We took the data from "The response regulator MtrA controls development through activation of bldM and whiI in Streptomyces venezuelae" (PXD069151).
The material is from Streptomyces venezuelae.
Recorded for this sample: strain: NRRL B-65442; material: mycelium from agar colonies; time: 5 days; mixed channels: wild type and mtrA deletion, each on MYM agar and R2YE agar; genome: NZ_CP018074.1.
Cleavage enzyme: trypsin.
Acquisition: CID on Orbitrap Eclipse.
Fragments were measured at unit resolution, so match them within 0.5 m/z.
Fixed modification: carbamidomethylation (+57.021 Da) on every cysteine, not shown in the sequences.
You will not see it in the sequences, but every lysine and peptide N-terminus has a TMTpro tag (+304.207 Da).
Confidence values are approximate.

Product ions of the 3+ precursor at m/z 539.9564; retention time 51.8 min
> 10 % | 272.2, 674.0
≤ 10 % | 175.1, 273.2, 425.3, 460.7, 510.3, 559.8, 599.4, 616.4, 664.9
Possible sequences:
- YDHEAVVIDPR (0.99)
Modifications: only the fixed ones
Formula: C66[13C]7H113N17[15N]2O22
Monoisotopic mass: 1616.8483 Da
Mass error: -0.6 ppm
Bond coverage: 7 of 10
From protein: Tat pathway signal sequence domain protein (DEJ51_07530, A0A5P2DHS2)
Organism: Streptomyces venezuelae
Fragment ions: 175.1: y1+, 272.2: y2+, 599.4: y5+, 425.3: b4++, 460.7: b5++, 510.3: b6++, 559.8: b7++, 616.4: b8++, 674.0: b9++